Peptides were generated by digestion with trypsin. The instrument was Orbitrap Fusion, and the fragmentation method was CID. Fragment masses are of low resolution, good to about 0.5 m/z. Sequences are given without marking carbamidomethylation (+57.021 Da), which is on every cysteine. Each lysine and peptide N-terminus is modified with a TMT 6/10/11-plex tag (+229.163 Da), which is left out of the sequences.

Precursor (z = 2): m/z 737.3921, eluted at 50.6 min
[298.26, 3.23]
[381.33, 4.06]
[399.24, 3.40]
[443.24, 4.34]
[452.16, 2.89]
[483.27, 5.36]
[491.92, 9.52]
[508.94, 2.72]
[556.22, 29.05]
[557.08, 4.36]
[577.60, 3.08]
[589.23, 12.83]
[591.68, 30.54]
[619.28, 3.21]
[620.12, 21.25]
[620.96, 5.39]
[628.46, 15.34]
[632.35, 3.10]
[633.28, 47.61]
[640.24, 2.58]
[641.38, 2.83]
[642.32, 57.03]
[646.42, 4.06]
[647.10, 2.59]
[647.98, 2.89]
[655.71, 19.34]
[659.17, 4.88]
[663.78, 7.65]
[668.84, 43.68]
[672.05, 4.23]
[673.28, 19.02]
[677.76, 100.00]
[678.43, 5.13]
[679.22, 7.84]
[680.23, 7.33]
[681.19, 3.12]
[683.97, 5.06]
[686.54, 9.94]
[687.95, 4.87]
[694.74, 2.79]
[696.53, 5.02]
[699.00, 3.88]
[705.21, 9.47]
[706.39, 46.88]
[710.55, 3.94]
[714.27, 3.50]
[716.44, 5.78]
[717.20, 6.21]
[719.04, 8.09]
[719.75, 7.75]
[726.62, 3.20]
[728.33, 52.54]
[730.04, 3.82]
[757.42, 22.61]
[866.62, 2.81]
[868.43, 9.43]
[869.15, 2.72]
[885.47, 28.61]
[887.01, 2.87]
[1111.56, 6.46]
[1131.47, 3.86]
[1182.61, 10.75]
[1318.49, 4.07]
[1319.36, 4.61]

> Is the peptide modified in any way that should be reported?
Modifications to report: none.

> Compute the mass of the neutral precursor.
It comes to 1472.770 Da, via (m/z − 1.00728) × 2.

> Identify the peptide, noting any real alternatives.
IREEQPEATAT (high, 99%)

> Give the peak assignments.
y6 = 589.23, y10 = 1131.47, b3 = 628.46, b4 = 757.42, b5 = 885.47, b6++ = 491.92, b7 = 1111.56, b7++ = 556.22, b8 = 1182.61, b8++ = 591.68, b9++ = 642.32, b10++ = 677.76, b5-NH3 = 868.43, b10-H2O++ = 668.84, precursor-H2O++ = 728.33

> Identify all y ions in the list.
y6 and y10.

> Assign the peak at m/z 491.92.
At m/z 491.92: b6++, corresponding to the first 6 residues (IREEQP), charge 2+.

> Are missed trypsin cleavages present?
Cleavage did not occur after R2; the total is 1.

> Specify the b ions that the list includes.
b3, b4, b5, b6, b7, b8, b9 and b10.